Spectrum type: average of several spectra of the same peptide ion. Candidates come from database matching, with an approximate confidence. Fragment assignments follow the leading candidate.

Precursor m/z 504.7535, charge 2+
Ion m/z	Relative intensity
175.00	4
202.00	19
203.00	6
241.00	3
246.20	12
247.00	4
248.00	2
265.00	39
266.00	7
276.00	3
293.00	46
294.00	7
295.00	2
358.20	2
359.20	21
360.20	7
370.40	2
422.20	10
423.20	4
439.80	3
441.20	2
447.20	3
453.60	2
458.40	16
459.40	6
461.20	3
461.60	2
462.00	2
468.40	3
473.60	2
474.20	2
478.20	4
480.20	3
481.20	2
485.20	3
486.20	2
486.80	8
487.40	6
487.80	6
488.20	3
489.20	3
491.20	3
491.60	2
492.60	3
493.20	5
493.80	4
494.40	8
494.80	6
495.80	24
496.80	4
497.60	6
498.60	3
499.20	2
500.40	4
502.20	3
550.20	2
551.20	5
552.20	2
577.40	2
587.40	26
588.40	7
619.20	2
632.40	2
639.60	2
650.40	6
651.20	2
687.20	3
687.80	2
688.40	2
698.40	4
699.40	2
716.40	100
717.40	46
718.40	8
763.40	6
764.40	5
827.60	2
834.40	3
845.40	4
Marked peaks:
y2	246.20
y3	359.20
y4	458.40
y5	587.40
y6	716.40
y7	845.40
b2	293.00
b3	422.20
b4	551.20
b5	650.40
b6	763.40
b7	834.40
y6-H2O	698.40
a2	265.00
parent-H2O++	495.80
y3 isotope	360.20
b3 isotope	423.20
y4 isotope	459.40
b4 isotope	552.20
y5 isotope	588.40
y6 isotope	717.40
Best hit: YEEEVLAR [very high, 99%]
Modifications: none | Theoretical neutral mass: 1007.4924 Da | Bond coverage: 7 of 7 | Residues whose order the peaks leave open: none

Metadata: The biological material was derived from Danio rerio. Fragmentation technique: CID. Fragment masses are of low resolution, good to about 0.5 m/z.